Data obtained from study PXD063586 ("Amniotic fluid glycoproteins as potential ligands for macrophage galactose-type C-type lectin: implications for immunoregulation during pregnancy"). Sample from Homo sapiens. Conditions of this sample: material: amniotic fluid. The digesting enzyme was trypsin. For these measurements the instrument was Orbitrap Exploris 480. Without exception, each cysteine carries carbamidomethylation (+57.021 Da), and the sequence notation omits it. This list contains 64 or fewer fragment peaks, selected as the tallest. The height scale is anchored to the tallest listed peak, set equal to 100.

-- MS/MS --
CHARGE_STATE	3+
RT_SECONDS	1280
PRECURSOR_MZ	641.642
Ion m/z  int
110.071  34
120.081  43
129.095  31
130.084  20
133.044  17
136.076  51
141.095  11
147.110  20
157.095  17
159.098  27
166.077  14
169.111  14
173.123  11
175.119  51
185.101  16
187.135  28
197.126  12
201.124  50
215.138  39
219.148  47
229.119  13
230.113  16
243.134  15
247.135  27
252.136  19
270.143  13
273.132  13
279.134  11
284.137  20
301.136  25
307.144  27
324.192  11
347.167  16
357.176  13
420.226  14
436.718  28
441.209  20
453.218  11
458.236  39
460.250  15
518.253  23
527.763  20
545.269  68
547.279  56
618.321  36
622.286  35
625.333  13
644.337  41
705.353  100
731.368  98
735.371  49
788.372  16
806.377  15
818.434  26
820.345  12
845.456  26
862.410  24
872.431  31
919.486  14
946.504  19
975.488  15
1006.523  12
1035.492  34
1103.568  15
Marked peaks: nothing assigned
Candidate: no reliable match